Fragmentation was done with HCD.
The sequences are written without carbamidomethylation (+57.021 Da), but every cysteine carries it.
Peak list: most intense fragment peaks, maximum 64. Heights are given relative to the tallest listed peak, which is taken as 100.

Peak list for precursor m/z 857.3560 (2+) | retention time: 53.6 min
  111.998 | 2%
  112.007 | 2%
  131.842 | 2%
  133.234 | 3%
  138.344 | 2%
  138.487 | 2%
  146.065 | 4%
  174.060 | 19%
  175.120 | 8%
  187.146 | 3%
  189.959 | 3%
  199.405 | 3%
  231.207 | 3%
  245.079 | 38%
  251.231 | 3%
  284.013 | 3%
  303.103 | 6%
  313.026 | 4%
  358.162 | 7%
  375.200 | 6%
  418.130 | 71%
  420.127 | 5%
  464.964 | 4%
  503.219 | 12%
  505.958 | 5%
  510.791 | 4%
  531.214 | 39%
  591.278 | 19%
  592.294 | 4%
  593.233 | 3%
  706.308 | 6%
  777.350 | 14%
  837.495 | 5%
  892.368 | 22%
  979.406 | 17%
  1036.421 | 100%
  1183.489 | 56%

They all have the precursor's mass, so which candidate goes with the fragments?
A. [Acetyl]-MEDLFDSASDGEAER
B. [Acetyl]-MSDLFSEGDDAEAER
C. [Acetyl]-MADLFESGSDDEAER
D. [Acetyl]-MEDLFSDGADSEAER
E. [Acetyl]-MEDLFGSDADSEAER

E, sequence [Acetyl]-MEDLFGSDADSEAER. Compare the matched b and y ions: 9 for A, 3 for B, 3 for C, 11 for D and 13 for E.

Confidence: confident, 99%
Fragment matches: 146.065: a1; 174.060: b1; 175.120: y1; 245.079: internal-ED; 303.103: b2; 358.162: internal-EDL; 375.200: y3; 418.130: b3; 503.219: a4; 531.214: b4; 591.278: y5; 706.308: y6; 777.350: y7; 892.368: y8; 979.406: y9; 1036.421: y10; 1183.489: y11